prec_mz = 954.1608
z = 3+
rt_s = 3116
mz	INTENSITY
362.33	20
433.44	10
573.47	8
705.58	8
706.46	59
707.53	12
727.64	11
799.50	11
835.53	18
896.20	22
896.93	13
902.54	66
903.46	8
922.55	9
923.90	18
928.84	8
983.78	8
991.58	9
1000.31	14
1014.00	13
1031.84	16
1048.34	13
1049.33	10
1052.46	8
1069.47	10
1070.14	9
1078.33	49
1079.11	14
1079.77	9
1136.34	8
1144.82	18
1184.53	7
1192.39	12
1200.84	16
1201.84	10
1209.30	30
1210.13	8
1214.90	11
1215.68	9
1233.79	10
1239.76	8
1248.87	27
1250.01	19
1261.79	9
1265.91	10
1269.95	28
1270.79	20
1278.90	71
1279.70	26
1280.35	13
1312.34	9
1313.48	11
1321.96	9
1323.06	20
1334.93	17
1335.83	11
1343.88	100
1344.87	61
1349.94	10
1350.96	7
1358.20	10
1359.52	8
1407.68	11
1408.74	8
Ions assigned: b1+ at 362.33, b2+ at 433.44, y4+ at 573.47, b5+ at 706.46, b5+ isotope at 707.53, y12++ at 727.64, y6+ at 799.50, b6+ at 835.53, y17++ at 1014.00, b17++ at 1031.84, b8+ at 1052.46, y18++ at 1078.33, b19++ at 1144.82, b20++ at 1209.30, y21++ at 1214.90, b21++ at 1265.91, b10+ at 1278.90, b10+ isotope at 1279.70, b22-H2O++ at 1334.93, b22++ at 1343.88, b11+ at 1407.68, b11+ isotope at 1408.74
Peptide candidates:
- (+304.21)-GAGTDEGC(+57.02)LIEILASRNPEEIRR (prob. 0.99)
PTMs: an iTRAQ 8-plex tag on the N-terminus and carbamidomethylation on C8
Precursor mass error: -7.3 ppm
Matched intensity: 47%
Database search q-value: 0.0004
Protein match: Annexin A4 (Anxa4, P55260)
Position in protein: 101-123
Observed mass: 2859.461 Da
Order not fixed by the main ion series: G3-D5, G7-C8, I12-N17, P18-E19

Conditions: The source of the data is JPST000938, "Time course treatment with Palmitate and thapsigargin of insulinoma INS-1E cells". Source species: Rattus rattus. Sample conditions: material: INS-1E insulinoma cells; strain: INS-1E. Digestion protease: trypsin. Instrument = LTQ Orbitrap Velos; fragmentation = CID. Fragments were measured at unit resolution, so match them within 0.5 m/z.